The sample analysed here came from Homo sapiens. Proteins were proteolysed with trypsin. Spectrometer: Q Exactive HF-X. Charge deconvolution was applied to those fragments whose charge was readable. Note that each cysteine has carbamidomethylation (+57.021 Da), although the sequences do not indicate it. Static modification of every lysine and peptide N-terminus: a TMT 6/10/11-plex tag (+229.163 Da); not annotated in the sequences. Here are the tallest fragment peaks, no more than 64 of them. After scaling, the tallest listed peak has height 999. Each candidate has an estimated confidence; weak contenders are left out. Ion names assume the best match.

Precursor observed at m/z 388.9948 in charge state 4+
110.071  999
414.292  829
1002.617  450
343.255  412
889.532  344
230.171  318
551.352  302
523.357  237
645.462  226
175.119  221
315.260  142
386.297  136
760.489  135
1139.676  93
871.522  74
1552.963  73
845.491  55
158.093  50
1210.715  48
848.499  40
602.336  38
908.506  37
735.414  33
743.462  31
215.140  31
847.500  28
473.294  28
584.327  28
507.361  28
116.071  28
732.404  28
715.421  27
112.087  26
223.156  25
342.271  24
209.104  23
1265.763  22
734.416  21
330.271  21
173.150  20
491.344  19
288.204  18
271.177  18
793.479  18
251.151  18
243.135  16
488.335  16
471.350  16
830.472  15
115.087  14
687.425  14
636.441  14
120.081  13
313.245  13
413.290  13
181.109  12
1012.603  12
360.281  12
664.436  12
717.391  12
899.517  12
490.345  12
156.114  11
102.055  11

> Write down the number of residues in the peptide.
9 residues in total.

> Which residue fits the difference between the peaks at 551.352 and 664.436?
The match is leucine or isoleucine (L/I): gap 113.084, residue mass 113.084.

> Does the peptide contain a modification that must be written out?
No modifications to list.

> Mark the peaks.
110.071 → immonium H
414.292 → b2
1002.617 → y6
343.255 → b1
889.532 → y5
230.171 → cleaved tag
551.352 → b3
523.357 → a3
645.462 → y3
175.119 → y1
315.260 → a1
386.297 → a2
760.489 → y4
1139.676 → y7
871.522 → y5-H2O
1552.963 → precursor
158.093 → y1-NH3
1210.715 → y8
602.336 → EDK internal
908.506 → b6
743.462 → y4-NH3
215.140 → LE-CO internal
473.294 → DK internal
584.327 → EDK-H2O internal
715.421 → LEDK internal
112.087 → immonium R-NH3
223.156 → HL-CO internal
209.104 → AH internal
1265.763 → b7
288.204 → y2
271.177 → y2-NH3
793.479 → b5
251.151 → HL internal
243.135 → LE internal
471.350 → KL internal
636.441 → a4
181.109 → AH-CO internal
664.436 → b4
102.055 → immonium E

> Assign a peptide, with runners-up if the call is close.
LAHLEDKLR
Match confidence: confident